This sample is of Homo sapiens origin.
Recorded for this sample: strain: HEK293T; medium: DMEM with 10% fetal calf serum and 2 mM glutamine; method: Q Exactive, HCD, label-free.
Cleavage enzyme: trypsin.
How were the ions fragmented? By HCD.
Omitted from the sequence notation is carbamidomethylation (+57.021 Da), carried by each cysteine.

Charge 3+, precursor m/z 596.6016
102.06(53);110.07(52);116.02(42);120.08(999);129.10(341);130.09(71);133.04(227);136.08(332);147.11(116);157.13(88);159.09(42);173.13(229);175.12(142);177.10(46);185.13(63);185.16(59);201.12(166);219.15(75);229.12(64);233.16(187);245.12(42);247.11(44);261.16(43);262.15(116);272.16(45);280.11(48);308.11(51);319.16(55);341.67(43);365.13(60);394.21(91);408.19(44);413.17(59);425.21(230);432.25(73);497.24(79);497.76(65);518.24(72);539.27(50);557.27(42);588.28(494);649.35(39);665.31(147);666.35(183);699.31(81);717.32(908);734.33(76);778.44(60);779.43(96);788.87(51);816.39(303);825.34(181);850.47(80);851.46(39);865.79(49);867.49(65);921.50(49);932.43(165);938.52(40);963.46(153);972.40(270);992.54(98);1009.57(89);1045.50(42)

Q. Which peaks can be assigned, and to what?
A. y1 = 175.12, y2 = 262.15, y3 = 425.21, y4 = 588.28, y5 = 717.32, y6 = 816.39, y7 = 963.46, b5 = 518.24, b6 = 665.31, b7 = 825.34, b7(2+) = 413.17, b8 = 972.40, y2-NH3 = 245.12, y3-NH3 = 408.19, y5-H2O = 699.31, VE-CO internal = 201.12, VE internal = 229.12, FC-CO internal = 280.11, FC internal = 308.11, CGF internal = 365.13, immonium E = 102.06, immonium F = 120.08, immonium C(cam) = 133.04, immonium Y = 136.08

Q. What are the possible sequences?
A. KTACGFCFVEYYSR, probability 99%

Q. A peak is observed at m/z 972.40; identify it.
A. m/z 972.40 is due to b8, that is, the first 8 residues (KTACGFCF), charge 1+.

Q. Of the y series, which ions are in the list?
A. y1, y2, y3, y4, y5, y6 and y7.

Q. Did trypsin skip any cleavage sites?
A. 1: after K1.

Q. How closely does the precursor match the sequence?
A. Error in ppm: +1.3 (calculated m/z 596.6008).